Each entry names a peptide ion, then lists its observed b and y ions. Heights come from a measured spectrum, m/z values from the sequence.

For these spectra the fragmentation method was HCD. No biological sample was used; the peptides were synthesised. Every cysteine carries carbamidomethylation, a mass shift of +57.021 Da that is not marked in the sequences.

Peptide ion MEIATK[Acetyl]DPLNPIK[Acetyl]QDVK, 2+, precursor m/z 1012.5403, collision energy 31
147.113 6 y1
246.181 8 y2
261.090 53 b2
361.208 8 y3
374.174 27 b3
445.212 10 b4
489.267 15 y4
546.259 6 b5
597.348 6 y10²⁺
659.372 31 y5
772.456 3 y6
831.392 6 b7
869.509 79 y7
983.552 27 y8
1041.529 2 b9
1096.636 2 y9
1193.689 100 y10
1308.716 37 y11
1478.821 12 y12
1579.869 10 y13
1650.906 3 y14

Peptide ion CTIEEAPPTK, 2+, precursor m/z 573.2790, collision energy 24
147.113 5 y1
248.160 1 y2
262.086 56 b2
345.213 11 y3
375.170 20 b3
442.266 100 y4
442.740 6 y8²⁺
504.212 13 b4
513.303 32 y5
633.255 11 b5
642.346 36 y6
704.292 21 b6
771.388 82 y7
801.345 2 b7
884.472 88 y8
985.520 11 y9
999.445 2 b9

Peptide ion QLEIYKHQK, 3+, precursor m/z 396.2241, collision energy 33
147.113 27 y1
206.619 13 y3²⁺
242.150 4 b2
270.666 8 y4²⁺
275.171 25 y2
352.198 48 y5²⁺
371.193 4 b3
408.740 29 y6²⁺
412.230 100 y3
456.751 8 b7²⁺
473.261 21 y7²⁺
520.780 17 b8²⁺
529.803 6 y8²⁺
540.325 44 y4
703.389 54 y5
816.473 10 y6

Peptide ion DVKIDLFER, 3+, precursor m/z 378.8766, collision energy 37
175.119 100 y1
215.103 5 b2
226.119 10 y3²⁺
304.162 82 y2
343.198 6 b3
451.230 87 y3
456.282 20 b4
564.314 26 y4
571.309 23 b5
679.341 19 y5
792.425 12 y6

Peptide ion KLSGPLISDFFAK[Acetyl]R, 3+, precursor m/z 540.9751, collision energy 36
175.119 23 y1
208.634 1 y3²⁺
242.150 10 b5²⁺
242.186 3 b2
282.169 5 y4²⁺
329.218 3 b3
345.224 17 y2
355.703 3 y5²⁺
386.240 15 b4
398.750 1 b8²⁺
416.262 78 y3
483.293 9 b5
563.330 100 y4
596.377 81 b6
709.461 17 b7
710.398 58 y5
796.493 2 b8
825.425 29 y6
911.520 24 b9
912.457 58 y7
1025.542 4 y8
1058.588 4 b10

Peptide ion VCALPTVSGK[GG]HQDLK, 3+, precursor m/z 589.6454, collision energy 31
147.113 8 y1
260.106 21 b2
260.197 18 y2
331.143 24 b3
375.224 2 y3
444.228 2 b4
470.254 1 y7²⁺
503.282 4 y4
513.770 4 y8²⁺
563.304 7 y9²⁺
564.298 1 b10²⁺
613.828 7 y10²⁺
640.341 7 y5
642.328 1 b6
662.354 100 y11²⁺
718.896 15 y12²⁺
754.415 18 y13²⁺
828.428 2 b8
834.430 9 y14²⁺
882.479 1 y6
939.501 7 y7
1026.533 15 y8
1125.601 4 y9
1226.649 4 y10
1323.702 9 y11